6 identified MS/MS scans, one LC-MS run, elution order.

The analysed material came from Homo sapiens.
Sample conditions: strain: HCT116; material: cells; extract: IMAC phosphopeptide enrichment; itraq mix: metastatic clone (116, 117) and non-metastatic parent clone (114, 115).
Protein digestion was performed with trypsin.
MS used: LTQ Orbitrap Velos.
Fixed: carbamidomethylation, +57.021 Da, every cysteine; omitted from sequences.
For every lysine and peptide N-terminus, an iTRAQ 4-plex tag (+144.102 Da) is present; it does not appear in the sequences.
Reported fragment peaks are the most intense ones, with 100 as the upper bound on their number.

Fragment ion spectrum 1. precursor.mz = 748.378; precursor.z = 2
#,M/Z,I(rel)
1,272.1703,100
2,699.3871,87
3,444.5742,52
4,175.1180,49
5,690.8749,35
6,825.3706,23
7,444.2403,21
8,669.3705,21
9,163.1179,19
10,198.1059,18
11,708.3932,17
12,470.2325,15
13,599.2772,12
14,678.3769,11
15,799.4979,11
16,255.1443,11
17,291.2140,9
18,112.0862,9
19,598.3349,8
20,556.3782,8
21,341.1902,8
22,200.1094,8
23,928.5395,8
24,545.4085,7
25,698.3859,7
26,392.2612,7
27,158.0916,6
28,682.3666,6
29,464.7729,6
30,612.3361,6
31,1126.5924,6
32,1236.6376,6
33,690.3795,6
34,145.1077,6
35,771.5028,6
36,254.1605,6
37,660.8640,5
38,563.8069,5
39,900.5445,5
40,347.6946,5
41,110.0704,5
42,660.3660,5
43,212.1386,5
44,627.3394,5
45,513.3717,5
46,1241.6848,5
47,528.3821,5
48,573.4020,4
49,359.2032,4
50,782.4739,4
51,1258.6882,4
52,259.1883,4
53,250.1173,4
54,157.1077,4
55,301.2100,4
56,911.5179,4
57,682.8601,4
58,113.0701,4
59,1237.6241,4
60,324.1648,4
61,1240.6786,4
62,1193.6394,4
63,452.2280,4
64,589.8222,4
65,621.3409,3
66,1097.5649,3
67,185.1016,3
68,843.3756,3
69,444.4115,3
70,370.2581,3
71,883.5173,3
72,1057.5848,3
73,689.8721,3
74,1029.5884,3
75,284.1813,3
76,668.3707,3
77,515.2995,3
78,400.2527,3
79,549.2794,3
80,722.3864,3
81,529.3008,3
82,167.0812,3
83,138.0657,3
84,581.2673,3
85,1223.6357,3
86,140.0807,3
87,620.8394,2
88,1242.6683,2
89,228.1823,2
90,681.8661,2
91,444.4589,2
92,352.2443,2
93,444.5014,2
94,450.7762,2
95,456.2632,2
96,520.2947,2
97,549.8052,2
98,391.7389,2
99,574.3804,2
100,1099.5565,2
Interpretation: RKPEEES(+79.97)PR [secure, 99%]
Share of listed intensity explained: 51%; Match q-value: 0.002; From protein: Nuclear autoantigenic sperm protein (NASP, P49321); Location: 720-728; Neutral mass: 1494.741 Da
Peak identities:
* 272.1703 = y2
* 699.3871 = p-H3PO4++
* 175.1180 = y1
* 825.3706 = y7-H3PO4
* 470.2325 = y4-H3PO4
* 599.2772 = y5-H3PO4
* 799.4979 = b4
* 255.1443 = y2-NH3
* 112.0862 = immonium R-NH3
* 556.3782 = b2-NH3
* 341.1902 = y3-H3PO4
* 928.5395 = b5
* 545.4085 = a2
* 158.0916 = y1-NH3
* 464.7729 = b5++
* 612.3361 = b8-H3PO4++
* 145.1077 = tag ion
* 771.5028 = a4
* 254.1605 = y2-H2O
* 563.8069 = b7-H3PO4++
* 900.5445 = a5
* 573.4020 = b2
* 782.4739 = b4-NH3
* 157.1077 = y1-H2O
* 301.2100 = b1
* 911.5179 = b5-NH3
* 1097.5649 = y8-H3PO4
* 370.2581 = internal KP
* 1057.5848 = b6
* 1029.5884 = a6
* 400.2527 = b4++
* 456.2632 = b5-NH3++
* 520.2947 = b6-H2O++
* 391.7389 = b4-NH3++

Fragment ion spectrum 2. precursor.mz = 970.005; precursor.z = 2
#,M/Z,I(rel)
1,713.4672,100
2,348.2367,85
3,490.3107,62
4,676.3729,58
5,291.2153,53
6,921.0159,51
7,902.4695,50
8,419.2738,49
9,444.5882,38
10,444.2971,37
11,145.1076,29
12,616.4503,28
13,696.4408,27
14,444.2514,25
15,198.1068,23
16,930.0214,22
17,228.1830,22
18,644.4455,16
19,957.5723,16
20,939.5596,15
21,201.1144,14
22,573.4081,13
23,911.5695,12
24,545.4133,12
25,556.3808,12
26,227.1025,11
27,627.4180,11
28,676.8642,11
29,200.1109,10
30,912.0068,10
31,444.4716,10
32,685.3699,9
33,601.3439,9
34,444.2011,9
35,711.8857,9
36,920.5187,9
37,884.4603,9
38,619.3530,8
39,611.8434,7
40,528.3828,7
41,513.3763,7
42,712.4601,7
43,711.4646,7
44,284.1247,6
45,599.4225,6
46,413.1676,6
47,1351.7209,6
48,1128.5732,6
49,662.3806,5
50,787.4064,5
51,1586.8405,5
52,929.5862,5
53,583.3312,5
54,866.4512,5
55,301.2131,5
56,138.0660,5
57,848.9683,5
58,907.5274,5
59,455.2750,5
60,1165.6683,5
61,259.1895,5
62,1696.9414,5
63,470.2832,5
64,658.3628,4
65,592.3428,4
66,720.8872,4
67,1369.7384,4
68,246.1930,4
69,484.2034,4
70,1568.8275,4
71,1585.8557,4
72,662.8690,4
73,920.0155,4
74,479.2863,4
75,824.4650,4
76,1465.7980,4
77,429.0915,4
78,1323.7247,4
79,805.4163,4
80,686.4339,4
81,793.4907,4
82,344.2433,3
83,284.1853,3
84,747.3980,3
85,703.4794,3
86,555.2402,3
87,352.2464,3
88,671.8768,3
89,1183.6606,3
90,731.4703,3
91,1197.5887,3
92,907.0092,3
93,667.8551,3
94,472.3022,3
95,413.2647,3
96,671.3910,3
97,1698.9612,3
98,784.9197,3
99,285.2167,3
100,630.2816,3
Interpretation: RKAS(+79.97)PEPEGEAAGK [secure, 99%]
Share of listed intensity explained: 61%; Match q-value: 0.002; From protein: Interferon regulatory factor 2-binding protein 1 (IRF2BP1, Q8IU81); Location: 381-394; Neutral mass: 1937.995 Da
Peak identities:
* 713.4672 = b4-H3PO4
* 348.2367 = y2
* 490.3107 = y4
* 676.3729 = y6
* 291.2153 = y1
* 921.0159 = p-H3PO4++
* 902.4695 = y8
* 419.2738 = y3
* 145.1076 = tag ion
* 616.4503 = a3
* 644.4455 = b3
* 939.5596 = b6-H3PO4
* 573.4081 = b2
* 545.4133 = a2
* 556.3808 = b2-NH3
* 227.1025 = internal PE
* 627.4180 = b3-NH3
* 601.3439 = y5-H2O
* 711.8857 = b11-H3PO4++
* 884.4603 = y8-H2O
* 619.3530 = y5
* 611.8434 = b9-H3PO4++
* 284.1247 = internal PEG
* 413.1676 = internal EPEG
* 1351.7209 = b10-H3PO4
* 1128.5732 = y10
* 787.4064 = y7-H2O
* 583.3312 = b8-H3PO4++
* 301.2131 = b1
* 1165.6683 = b8-H3PO4
* 658.3628 = y6-H2O
* 484.2034 = internal PEGEA
* 805.4163 = y7
* 344.2433 = internal KA
* 747.3980 = b12-H3PO4++
* 555.2402 = internal PEGEAA
* 1197.5887 = y11-H3PO4
* 472.3022 = y4-H2O

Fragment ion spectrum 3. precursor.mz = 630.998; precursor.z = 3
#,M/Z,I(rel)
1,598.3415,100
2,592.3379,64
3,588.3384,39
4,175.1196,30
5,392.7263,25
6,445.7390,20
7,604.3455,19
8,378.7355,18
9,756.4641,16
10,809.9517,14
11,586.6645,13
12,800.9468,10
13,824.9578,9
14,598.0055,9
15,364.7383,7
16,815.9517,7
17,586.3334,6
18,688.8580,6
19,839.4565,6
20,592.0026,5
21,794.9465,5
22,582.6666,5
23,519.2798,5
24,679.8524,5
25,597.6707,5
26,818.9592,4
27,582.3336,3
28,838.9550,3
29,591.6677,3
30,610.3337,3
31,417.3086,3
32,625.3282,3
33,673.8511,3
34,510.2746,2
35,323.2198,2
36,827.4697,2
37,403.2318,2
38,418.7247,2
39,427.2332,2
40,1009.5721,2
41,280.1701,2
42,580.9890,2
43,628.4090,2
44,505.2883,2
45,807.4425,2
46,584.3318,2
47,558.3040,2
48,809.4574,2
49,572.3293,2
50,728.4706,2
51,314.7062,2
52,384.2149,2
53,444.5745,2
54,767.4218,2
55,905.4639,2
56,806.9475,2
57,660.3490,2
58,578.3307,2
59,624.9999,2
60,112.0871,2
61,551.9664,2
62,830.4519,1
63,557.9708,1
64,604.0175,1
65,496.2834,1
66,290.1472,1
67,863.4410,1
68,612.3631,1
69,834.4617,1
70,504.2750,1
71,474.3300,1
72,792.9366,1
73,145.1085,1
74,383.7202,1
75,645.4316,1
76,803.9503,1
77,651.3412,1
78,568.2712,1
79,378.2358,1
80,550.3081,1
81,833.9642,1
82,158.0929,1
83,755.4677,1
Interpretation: KGPGQPSS(+79.97)PQRLDR [probable, 90%] or KGPGQPS(+79.97)SPQRLDR [outside chance, 5%]
The doubt is over which residue is modified.
Share of listed intensity explained: 46%; From protein: CD2 antigen cytoplasmic tail-binding protein 2 (CD2BP2, O95400); Location: 188-201; Neutral mass: 1889.972 Da
Peak identities (best match):
* 598.3415 = p-H3PO4+++
* 175.1196 = y1
* 392.7263 = y6++
* 378.7355 = b5++
* 756.4641 = b5
* 809.9517 = b13-H3PO4++
* 688.8580 = y13-H3PO4++
* 519.2798 = y9-H3PO4++
* 610.3337 = internal PQRLD
* 417.3086 = b1
* 625.3282 = p-NH3+++
* 403.2318 = y3
* 427.2332 = y7-H3PO4++
* 1009.5721 = b8-H3PO4
* 280.1701 = y4++
* 628.4090 = b4
* 505.2883 = b8-H3PO4++
* 728.4706 = a5
* 314.7062 = b4++
* 384.2149 = y6-NH3++
* 767.4218 = y6-NH3
* 660.3490 = y12-H3PO4++
* 624.9999 = p-H2O+++
* 112.0871 = immonium R-NH3
* 290.1472 = y2
* 474.3300 = b2
* 145.1085 = tag ion
* 383.7202 = y6-H2O++
* 568.2712 = y9++
* 158.0929 = y1-NH3

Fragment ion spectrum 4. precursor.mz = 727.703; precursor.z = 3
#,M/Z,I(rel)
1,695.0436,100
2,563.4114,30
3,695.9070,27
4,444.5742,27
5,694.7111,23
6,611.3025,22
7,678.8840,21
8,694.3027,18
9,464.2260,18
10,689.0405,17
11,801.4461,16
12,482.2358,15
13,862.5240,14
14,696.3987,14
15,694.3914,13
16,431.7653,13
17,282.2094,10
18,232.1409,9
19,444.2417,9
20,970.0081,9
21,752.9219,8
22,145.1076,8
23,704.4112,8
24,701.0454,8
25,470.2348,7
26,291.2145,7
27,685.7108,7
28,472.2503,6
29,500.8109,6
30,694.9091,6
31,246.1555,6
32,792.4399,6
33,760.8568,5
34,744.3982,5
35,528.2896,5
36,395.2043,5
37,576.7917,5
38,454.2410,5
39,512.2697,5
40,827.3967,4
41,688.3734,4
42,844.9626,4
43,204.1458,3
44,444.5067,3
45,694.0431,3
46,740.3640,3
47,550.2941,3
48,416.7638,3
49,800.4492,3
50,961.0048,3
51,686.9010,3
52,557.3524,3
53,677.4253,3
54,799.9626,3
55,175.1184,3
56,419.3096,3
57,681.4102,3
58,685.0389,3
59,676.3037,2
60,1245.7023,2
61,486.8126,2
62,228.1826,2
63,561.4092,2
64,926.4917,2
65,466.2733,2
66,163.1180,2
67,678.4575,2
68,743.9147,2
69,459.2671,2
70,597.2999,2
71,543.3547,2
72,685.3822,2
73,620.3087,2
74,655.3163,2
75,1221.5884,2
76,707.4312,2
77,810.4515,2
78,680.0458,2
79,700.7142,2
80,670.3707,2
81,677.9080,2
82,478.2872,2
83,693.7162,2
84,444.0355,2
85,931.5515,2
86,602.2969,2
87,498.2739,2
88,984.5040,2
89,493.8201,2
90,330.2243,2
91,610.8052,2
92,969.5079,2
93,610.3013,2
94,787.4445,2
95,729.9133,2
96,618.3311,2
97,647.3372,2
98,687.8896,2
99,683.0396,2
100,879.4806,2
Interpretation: SYSPDGKES(+79.97)PSDKK [secure, 99%]
Share of listed intensity explained: 47%; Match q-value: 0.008; From protein: Matrin-3 (MATR3, P43243); Location: 596-609; Neutral mass: 2180.087 Da
Peak identities:
* 695.0436 = p-H3PO4+++
* 563.4114 = y2
* 611.3025 = b9-H3PO4++
* 464.2260 = b3-H2O
* 801.4461 = y11-H3PO4++
* 482.2358 = b3
* 862.5240 = y5
* 431.7653 = y5++
* 282.2094 = y2++
* 232.1409 = b1
* 752.9219 = y10-H3PO4++
* 145.1076 = tag ion
* 291.2145 = y1
* 760.8568 = b12-H3PO4++
* 744.3982 = y9++
* 395.2043 = b2
* 576.7917 = b8++
* 454.2410 = a3
* 512.2697 = b7++
* 844.9626 = y12-H3PO4++
* 204.1458 = a1
* 676.3037 = b5-H2O
* 926.4917 = y13-H3PO4++
* 466.2733 = y6-H3PO4++
* 459.2671 = internal GKE
* 1221.5884 = b9-H3PO4
* 931.5515 = y6-H3PO4
* 330.2243 = internal GK

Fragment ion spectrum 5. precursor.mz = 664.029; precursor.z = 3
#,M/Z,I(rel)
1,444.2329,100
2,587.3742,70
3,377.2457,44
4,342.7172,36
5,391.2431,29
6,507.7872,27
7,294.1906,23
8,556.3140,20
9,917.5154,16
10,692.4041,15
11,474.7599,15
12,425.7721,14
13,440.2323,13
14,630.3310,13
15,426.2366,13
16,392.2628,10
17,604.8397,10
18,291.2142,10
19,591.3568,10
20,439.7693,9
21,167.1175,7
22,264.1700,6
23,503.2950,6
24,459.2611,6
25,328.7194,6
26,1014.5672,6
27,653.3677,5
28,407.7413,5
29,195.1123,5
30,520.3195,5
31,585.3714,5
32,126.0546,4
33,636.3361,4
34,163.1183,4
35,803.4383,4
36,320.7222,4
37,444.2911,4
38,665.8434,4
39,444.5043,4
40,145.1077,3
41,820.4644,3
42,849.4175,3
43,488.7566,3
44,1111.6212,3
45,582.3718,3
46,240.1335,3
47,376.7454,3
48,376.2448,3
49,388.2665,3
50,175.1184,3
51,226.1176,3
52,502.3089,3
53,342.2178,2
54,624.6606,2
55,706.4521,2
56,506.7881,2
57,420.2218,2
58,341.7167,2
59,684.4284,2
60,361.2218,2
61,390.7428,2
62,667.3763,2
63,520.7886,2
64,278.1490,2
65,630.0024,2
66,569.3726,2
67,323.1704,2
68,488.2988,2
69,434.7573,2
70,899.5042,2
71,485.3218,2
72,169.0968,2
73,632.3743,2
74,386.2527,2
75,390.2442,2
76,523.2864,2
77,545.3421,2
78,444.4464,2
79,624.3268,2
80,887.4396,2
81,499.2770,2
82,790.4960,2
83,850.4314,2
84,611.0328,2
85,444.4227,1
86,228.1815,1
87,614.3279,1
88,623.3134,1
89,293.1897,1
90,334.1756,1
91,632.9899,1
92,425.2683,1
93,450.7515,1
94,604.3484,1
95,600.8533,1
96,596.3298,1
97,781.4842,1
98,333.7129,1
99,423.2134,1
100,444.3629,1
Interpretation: SKT(+79.97)PPPPPQTAQTK [probable, 90%] or S(+79.97)KTPPPPPQTAQTK [outside chance, 5%]
The doubt is over which residue is modified.
Share of listed intensity explained: 54%; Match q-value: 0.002; From protein: Adenomatous polyposis coli protein (APC, P25054); Location: 1436-1449; Neutral mass: 1989.065 Da
Peak identities (best match):
* 587.3742 = b3-H3PO4
* 342.7172 = b4-H3PO4++
* 391.2431 = b5-H3PO4++
* 507.7872 = y8++
* 294.1906 = b3-H3PO4++
* 556.3140 = y9++
* 917.5154 = y7
* 692.4041 = y5
* 440.2323 = b5++
* 392.2628 = y2
* 604.8397 = y10++
* 291.2142 = y1
* 591.3568 = y4
* 439.7693 = b6-H3PO4++
* 167.1175 = internal PP-CO
* 503.2950 = y3-NH3
* 459.2611 = y7++
* 1014.5672 = y8
* 653.3677 = y11++
* 195.1123 = internal PP
* 520.3195 = y3
* 803.4383 = y6-NH3
* 145.1077 = tag ion
* 820.4644 = y6
* 488.7566 = b6++
* 1111.6212 = y9
* 226.1176 = internal PQ
* 502.3089 = y3-H2O
* 420.2218 = internal PPPQ
* 684.4284 = b4-H3PO4
* 323.1704 = internal PPQ
* 488.2988 = b7-H3PO4++
* 899.5042 = y7-H2O
* 499.2770 = y8-NH3++
* 850.4314 = b13++
* 614.3279 = internal PPPPPQ
* 623.3134 = internal PPQTAQ
* 334.1756 = b3-H2O++
* 450.7515 = y7-NH3++
* 600.8533 = b9-H3PO4++
* 596.3298 = y10-NH3++
* 781.4842 = b5-H3PO4

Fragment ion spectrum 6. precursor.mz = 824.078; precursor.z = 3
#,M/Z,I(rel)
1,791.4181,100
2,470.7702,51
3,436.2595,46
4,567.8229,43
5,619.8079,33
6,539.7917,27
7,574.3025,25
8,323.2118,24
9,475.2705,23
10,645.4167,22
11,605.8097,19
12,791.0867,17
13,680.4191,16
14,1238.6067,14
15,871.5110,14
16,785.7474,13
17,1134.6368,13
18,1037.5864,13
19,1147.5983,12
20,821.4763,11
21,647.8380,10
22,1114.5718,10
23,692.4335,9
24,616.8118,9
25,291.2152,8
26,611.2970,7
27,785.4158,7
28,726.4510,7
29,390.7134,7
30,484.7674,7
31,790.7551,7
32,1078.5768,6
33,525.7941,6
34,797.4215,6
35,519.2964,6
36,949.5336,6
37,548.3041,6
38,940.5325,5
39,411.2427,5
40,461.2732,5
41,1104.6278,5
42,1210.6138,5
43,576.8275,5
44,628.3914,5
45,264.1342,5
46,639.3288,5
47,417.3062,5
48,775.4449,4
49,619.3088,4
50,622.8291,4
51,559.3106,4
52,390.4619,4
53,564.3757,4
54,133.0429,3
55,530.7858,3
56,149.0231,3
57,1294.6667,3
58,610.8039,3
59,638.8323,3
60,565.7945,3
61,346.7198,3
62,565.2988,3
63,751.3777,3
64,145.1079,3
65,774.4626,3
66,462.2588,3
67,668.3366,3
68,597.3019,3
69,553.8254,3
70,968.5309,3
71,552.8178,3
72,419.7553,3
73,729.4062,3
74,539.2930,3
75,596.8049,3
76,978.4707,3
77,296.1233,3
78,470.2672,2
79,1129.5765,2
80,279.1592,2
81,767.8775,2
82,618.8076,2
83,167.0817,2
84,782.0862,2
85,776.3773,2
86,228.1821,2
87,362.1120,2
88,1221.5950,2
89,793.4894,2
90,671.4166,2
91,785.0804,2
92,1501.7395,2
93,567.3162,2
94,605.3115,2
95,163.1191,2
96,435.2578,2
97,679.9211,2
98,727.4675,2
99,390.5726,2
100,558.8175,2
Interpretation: KFQEQECPPS(+79.97)PEPTRK [secure, 99%]
Share of listed intensity explained: 66%; From protein: Ras-related protein R-Ras2 (RRAS2, P62070); Location: 177-192; Neutral mass: 2469.212 Da
Peak identities:
* 791.4181 = p-H3PO4+++
* 470.7702 = y7-H3PO4++
* 436.2595 = y6++
* 567.8229 = y9-H3PO4++
* 619.8079 = b7++
* 539.7917 = b6++
* 323.2118 = y4++
* 475.2705 = b5++
* 645.4167 = y4
* 1238.6067 = b7
* 871.5110 = y6
* 1134.6368 = y9-H3PO4
* 1037.5864 = y8-H3PO4
* 821.4763 = b4
* 647.8380 = y10-H3PO4++
* 692.4335 = b3
* 616.8118 = y9++
* 291.2152 = y1
* 611.2970 = b7-NH3++
* 1078.5768 = b6
* 519.2964 = y8-H3PO4++
* 949.5336 = b5
* 940.5325 = y7-H3PO4
* 411.2427 = b4++
* 1210.6138 = a7
* 628.3914 = y4-NH3
* 417.3062 = b1
* 564.3757 = b2
* 133.0429 = immonium C(cam)
* 530.7858 = b6-H2O++
* 1294.6667 = y10-H3PO4
* 610.8039 = b7-H2O++
* 346.7198 = b3++
* 751.3777 = b10-H3PO4++
* 145.1079 = tag ion
* 774.4626 = y5
* 668.3366 = b8++
* 978.4707 = y15-H3PO4++
* 362.1120 = internal PPS(+79.97)
* 793.4894 = a4
* 1501.7395 = b10-H3PO4